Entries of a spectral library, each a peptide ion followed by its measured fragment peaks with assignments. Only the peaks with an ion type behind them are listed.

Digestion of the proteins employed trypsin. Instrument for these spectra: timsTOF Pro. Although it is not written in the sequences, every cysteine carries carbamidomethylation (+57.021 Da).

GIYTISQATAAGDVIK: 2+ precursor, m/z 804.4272
315.16 10 internal ATAA
417.21 27 b4-H2O
435.22 45 b4
530.29 28 b5-H2O
531.31 20 y5
548.30 8 b5
602.34 19 y6
637.85 8 y13(2+)
673.38 30 y7
719.37 8 y14(2+)
756.42 8 y8-H2O
763.40 18 b7
774.43 43 y8
845.47 69 y9
973.52 57 y10
1060.51 13 b11-NH3
1060.55 100 y11
ID confidence: 99%

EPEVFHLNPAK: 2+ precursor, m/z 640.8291
315.20 14 y3
356.14 18 b3
365.19 7 internal HLN
429.24 20 y4
437.20 21 b4-H2O
463.26 9 y8(2+)
474.72 7 b8-H2O(2+)
512.25 16 internal FHLN
513.24 16 internal EVFH
542.33 27 y5
576.31 18 y10(2+)
602.28 8 b5
610.29 7 internal PEVFH
631.82 67 prec-H2O(2+)
632.32 100 prec-NH3(2+)
679.38 56 y6
721.33 28 b6-H2O
739.32 12 b6
826.45 60 y7
834.40 9 b7-H2O
852.41 11 b7
925.52 18 y8
948.45 51 b8-H2O
966.46 10 b8
1054.56 25 y9
ID confidence: 99%

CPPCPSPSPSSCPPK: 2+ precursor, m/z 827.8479
341.21 43 y3
355.14 13 b3
487.17 61 a4
515.17 100 b4
570.76 24 y11(2+)
699.30 66 y13(2+)
747.83 49 y14(2+)
754.35 13 y7-H2O
772.35 17 y7
796.31 18 b7
818.85 19 prec-H2O(2+)
819.34 40 prec-NH3(2+)
938.44 16 y9-H2O
956.43 39 y9
980.38 24 b9
1140.52 85 y11
1296.46 13 b12-H2O
1397.61 66 y13
ID confidence: 99%